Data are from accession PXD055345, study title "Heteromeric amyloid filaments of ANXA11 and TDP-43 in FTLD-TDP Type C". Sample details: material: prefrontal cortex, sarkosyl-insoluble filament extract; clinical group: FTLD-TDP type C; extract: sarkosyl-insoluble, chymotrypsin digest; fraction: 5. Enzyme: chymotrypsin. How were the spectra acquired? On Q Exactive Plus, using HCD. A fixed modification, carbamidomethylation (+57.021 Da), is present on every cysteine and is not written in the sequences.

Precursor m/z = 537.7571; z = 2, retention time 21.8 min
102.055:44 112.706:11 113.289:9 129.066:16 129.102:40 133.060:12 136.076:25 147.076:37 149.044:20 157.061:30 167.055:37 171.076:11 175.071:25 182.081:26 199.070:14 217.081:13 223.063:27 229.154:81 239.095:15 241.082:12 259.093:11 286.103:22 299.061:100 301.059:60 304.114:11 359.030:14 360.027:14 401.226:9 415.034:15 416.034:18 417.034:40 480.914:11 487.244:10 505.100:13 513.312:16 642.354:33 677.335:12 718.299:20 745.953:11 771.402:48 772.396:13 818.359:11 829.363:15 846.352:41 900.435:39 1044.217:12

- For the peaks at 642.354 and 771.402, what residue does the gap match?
  The residue mass of glutamate (E) is 129.043, which matches the gap of 129.048.

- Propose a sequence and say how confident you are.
  1. SSEEERQPL [very high, 99%]

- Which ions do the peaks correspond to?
  y(2) at 229.154, y(6) at 771.402, immonium E at 102.055, b(7) at 846.352, y(7) at 900.435, a(2) at 147.076, y(5) at 642.354, b(2)-H2O at 157.061, b(2) at 175.071, b(3)-H2O at 286.103, b(6) at 718.299, y(4) at 513.312, a(7) at 818.359, b(3) at 304.114

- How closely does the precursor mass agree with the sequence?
  +0.7 ppm, based on a calculated m/z of 537.7567.

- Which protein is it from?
  Solute carrier family 49 member 4 (SLC49A4, Q96SL1), residues 6 to 14.